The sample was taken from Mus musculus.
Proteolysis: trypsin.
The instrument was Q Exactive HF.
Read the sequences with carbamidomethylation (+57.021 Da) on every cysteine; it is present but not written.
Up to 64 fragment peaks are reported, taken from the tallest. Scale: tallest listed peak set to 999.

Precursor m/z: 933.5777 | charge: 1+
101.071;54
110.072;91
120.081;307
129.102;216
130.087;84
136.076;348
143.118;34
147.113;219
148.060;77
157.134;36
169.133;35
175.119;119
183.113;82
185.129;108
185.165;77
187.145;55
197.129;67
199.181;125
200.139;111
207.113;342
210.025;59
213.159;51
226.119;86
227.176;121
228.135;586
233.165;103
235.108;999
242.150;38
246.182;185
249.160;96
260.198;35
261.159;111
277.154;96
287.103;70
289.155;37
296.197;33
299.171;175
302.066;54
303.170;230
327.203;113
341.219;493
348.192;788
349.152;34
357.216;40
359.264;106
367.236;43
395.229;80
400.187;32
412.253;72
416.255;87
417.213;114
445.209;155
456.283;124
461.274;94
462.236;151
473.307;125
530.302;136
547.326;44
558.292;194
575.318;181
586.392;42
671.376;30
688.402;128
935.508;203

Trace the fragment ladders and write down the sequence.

Precursor at m/z 933.5777 and 1+, hence neutral mass 932.570 Da.

y ions in order from the C-terminus, measured from water plus a proton (19.018):
y1 147.113: +128.095 = K
y2 246.182: +99.069 = V
y3 359.264: +113.082 = L/I
y4 473.307: +114.043 = N
y5 586.392: +113.085 = L/I
Last y ion to whole peptide (MH+): 347.19 = an unresolved gap

Stepping through the b ions from the N-terminus, beginning from a proton (1.007):
b2 235.108: +234.101 = a gap (could be A + Y, or F + S, or H + P, in either order)
b3 348.192: +113.084 = L/I
b4 461.274: +113.082 = L/I
b5 575.318: +114.044 = N
b6 688.402: +113.084 = L/I
From the end of the b ladder to the whole peptide (MH+, less water): 227.17 = a gap (could be K + V, in either order)

These singly charged ions give only part of the sequence: (234.101 Da)LLNLVK. L stands for leucine or isoleucine, which have the same mass.

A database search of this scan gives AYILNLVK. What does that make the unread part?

AY accounts for the 234.101 gap (calc. 234.100).
Total: 932.570 Da calculated, 932.570 Da from the precursor.

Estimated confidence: secure, 99%
Fragment assignments: b2 235.108; b3 348.192; int. LN 228.135; int. ILN 341.219; imm. Y 136.076; a2 207.113; y1 147.113; y1-H2O 129.102; b5-NH3 558.292; y2 246.182; b5 575.318; b6 688.402; int. IL-CO 199.181; y4 473.307; y4-NH3 456.283; int. IL 227.176; int. NLV 327.203; int. LN-CO 200.139; y3 359.264; int. YI-CO 249.160; int. YI 277.154; b4 461.274; int. LV-CO 185.165; int. LV 213.159; a5 547.326; y5 586.392; b6-NH3 671.376